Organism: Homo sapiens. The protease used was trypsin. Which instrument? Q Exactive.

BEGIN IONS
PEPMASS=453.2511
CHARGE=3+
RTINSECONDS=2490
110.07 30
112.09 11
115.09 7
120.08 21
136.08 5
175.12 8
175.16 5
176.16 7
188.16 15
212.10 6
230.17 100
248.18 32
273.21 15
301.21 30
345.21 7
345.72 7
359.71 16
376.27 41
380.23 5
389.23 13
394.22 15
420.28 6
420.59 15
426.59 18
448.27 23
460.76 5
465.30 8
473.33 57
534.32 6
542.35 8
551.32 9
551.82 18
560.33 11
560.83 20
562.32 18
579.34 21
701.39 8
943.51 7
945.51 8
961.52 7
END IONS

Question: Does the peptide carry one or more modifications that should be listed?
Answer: Yes, it is modified: a TMT 6/10/11-plex tag on the N-terminus, phosphorylation on S5 and a TMT 6/10/11-plex tag on K7.

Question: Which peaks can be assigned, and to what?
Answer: 376.27 y1, 473.33 y2, 301.21 b1, 448.27 b2, 562.32 b3, 359.71 b4^2, 542.35 y3-H3PO4, 701.39 b4-NH3, 394.22 b5-H3PO4^2, 273.21 a1, 420.28 a2, 534.32 a3, 420.59 precursor-H3PO4^3, 112.09 R-NH3 immonium, 120.08 F immonium, 230.17 whole tag

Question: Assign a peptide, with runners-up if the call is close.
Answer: (tmt)-AFNRS(ph)PK(tmt) (0.99)

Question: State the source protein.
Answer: Zinc finger protein 430 (ZNF430, Q9H8G1), residues 465 to 471.

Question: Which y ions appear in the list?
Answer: y1 and y2.

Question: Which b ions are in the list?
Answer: b1, b2, b3 and b4.